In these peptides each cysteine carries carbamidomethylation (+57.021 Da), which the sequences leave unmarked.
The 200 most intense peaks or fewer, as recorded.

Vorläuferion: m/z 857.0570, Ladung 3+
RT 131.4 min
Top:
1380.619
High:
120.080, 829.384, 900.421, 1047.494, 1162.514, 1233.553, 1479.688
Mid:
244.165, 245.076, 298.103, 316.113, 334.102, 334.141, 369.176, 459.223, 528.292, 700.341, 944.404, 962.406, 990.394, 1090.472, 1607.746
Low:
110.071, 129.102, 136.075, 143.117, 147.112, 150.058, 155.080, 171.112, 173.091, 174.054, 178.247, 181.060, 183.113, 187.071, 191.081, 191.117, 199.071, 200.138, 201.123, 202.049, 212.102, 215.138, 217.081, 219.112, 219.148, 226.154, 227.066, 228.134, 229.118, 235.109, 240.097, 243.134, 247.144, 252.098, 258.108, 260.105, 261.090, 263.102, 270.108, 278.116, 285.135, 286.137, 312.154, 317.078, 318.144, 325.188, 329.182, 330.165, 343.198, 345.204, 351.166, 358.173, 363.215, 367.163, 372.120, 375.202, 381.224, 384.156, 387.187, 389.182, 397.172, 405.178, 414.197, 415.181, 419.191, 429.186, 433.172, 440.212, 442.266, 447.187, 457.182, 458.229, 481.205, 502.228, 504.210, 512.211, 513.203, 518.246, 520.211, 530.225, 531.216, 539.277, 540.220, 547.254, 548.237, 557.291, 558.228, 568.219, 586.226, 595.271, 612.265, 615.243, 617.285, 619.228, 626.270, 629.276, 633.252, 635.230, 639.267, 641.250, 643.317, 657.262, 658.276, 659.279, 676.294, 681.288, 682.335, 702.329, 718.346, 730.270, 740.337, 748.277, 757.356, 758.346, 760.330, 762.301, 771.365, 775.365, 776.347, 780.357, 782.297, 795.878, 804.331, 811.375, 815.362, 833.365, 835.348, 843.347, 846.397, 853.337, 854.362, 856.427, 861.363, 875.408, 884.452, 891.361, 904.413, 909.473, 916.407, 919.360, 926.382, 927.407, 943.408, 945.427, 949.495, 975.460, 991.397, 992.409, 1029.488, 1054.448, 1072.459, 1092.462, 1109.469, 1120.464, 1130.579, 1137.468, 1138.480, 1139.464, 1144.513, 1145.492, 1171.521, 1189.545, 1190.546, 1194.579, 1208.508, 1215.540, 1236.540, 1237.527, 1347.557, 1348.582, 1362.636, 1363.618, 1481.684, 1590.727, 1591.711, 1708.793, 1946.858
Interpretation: EDAVW[Dioxidation]DLTQVFADFAEGDFHPK
Confidence in the match: strong
Calculated monoisotopic mass: 2568.1445 Da
Matched intensity: 70%
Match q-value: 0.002
Protein's organism: Staphylococcus aureus
Residues whose order the peaks leave open: E1-D2
Fragment annotation: y1 (147.112); y2 (244.165); y3 (381.224); y3^2 (191.117); y4 (528.292); y5 (643.317); y6 (700.341); y7 (829.384); y8 (900.421); y9 (1047.494); y10 (1162.514); y11 (1233.553); y11^2 (617.285); y12 (1380.619); y13 (1479.688); y14 (1607.746); y15 (1708.793); b2 (245.076); b3 (316.113); b4 (415.181); b5 (633.252); b6 (748.277); b7 (861.363); b8 (962.406); b9 (1090.472); b10 (1189.545); y1-18 (129.102); y2-18 (226.154); y3-18 (363.215); y6-18 (682.335); y7-18 (811.375); y10-18 (1144.513); y10-17 (1145.492); y11-18 (1215.540); y14-17 (1590.727); b2-18 (227.066); b3-18 (298.103); b4-18 (397.172); b5-18 (615.243); b6-18 (730.270); b7-18 (843.347); b8-18 (944.404); b9-18 (1072.459); b10-18 (1171.521); a2 (217.081); a4 (387.187); a7 (833.365); internal-AV-28 (143.117); internal-AV (171.112); internal-DA (187.071); internal-QV-28 (200.138); internal-DL-28 (201.123); internal-LT (215.138); internal-FA (219.112); internal-VF-28 (219.148); internal-QV (228.134); internal-DL (229.118); internal-DF-28 (235.109); internal-AEG-18 (240.097); internal-VF (247.144); internal-AEG (258.108); internal-DF (263.102); internal-FH (285.135); internal-DAV (286.137); internal-DLT-18 (312.154); internal-VW[Dioxidation] (318.144); internal-LTQ-18 (325.188); internal-TQV (329.182); internal-DLT (330.165); internal-W[Dioxidation]D (334.102); internal-FAD (334.141); internal-LTQ (343.198); internal-QVF (375.202); internal-AVW[Dioxidation] (389.182); internal-ADFA (405.178); internal-VW[Dioxidation]D (433.172); internal-LTQV (442.266); internal-W[Dioxidation]DL (447.187); internal-GDFH (457.182); internal-FADF (481.205); internal-DAVW[Dioxidation] (504.210); internal-W[Dioxidation]DLT (548.237); imm. H (110.071); imm. F (120.080); b10 13C (1190.546)

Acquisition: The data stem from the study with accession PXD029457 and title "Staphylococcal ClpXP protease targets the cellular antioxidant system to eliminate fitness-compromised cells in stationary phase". The biological material was derived from Staphylococcus aureus. Digestion of the proteins employed trypsin. Analysis was carried out on Orbitrap Fusion Lumos.